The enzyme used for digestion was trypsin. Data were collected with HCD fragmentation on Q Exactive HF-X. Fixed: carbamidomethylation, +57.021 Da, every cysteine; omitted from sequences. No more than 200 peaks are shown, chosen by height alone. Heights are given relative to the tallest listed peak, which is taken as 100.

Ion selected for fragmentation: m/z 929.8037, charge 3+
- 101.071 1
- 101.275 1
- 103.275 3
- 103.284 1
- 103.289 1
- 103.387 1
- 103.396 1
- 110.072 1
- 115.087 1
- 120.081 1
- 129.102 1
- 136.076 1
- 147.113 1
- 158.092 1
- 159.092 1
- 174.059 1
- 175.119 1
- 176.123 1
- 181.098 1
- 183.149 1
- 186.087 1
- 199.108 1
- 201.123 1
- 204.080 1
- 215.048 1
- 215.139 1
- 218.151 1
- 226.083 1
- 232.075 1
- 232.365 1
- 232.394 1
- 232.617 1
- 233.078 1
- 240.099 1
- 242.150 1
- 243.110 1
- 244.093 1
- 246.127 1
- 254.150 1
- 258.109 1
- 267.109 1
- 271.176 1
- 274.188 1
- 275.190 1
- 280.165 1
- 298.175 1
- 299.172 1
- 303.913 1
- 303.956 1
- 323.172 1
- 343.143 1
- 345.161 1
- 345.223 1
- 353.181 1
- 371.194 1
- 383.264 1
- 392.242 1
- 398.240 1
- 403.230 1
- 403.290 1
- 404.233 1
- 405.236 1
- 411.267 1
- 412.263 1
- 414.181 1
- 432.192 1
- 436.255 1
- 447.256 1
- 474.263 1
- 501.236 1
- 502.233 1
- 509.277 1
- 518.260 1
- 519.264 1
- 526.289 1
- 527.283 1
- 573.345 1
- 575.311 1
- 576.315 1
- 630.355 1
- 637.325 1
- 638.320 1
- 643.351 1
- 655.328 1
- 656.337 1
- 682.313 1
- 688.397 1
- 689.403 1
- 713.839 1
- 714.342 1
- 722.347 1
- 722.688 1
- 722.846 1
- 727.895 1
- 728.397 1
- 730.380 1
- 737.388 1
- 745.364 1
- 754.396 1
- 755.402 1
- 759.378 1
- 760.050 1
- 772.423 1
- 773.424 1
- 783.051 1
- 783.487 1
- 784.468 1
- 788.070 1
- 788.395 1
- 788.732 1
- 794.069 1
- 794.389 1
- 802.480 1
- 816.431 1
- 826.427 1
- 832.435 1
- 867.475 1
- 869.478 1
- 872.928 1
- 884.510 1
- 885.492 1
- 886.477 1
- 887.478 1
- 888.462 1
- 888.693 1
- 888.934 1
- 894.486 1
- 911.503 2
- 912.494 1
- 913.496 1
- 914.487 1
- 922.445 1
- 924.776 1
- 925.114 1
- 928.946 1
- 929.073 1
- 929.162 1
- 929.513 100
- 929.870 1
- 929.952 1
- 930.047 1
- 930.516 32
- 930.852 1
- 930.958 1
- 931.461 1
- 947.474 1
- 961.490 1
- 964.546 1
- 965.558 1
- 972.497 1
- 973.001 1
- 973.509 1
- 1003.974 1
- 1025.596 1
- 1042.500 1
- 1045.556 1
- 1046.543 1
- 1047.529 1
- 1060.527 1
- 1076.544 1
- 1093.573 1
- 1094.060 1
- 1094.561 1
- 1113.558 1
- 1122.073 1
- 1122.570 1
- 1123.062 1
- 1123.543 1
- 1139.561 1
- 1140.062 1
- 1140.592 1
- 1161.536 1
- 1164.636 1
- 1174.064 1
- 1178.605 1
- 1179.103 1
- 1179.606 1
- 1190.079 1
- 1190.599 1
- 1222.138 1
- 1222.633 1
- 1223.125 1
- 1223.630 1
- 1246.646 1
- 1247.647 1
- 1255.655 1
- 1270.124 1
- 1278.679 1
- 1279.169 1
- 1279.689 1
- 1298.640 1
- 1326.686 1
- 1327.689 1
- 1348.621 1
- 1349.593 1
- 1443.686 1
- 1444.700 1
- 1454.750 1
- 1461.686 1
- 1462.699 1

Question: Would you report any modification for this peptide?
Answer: Modifications to report: none.

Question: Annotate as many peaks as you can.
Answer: immonium Q = 101.071, immonium F = 120.081, y1-NH3 = 158.092, y1 = 175.119, y1 13C = 176.123, a2 = 204.080, b2 = 232.075, b3 = 345.161, y3 = 345.223, y7++ = 392.242, b4-H2O = 414.181, b4 = 432.192, y4 = 474.263, y5 = 573.345, y12-NH3++ = 655.328, b13-H2O++ = 722.347, b13-H2O++ 13C = 722.846, y13++ = 727.895, y13++ 13C = 728.397, y7 = 783.487, y17++ = 972.497, y17++ 13C = 973.001, y17++ 13C2 = 973.509, y9 = 1025.596, b19-H2O++ = 1042.500, y19++ = 1093.573, y20-NH3++ = 1113.558, y20++ = 1122.073, y20++ 13C = 1122.570, y20++ 13C2 = 1123.062, y21++ = 1178.605, y21++ 13C = 1179.103, y21++ 13C2 = 1179.606, y22++ = 1222.138, y22++ 13C = 1222.633, y22++ 13C2 = 1223.125, y22++ 13C3 = 1223.630, y11 = 1255.655, b23-NH3++ = 1270.124, y23++ = 1278.679, y23++ 13C = 1279.169, b24-NH3++ = 1298.640, y12 = 1326.686, y12 13C = 1327.689, b13-H2O = 1443.686, b13-H2O 13C = 1444.700

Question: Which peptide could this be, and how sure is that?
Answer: ACISIGNQNFEVKADDLEPIVELGR, 99%

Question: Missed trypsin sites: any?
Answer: 1 skipped, after K13.

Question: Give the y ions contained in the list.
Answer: y1, y3, y4, y5, y7, y9, y11, y12, y13, y17, y19, y20, y21, y22 and y23.

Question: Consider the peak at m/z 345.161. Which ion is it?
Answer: The ion at m/z 345.161 is b3, corresponding to the first 3 residues (ACI), charge 1+.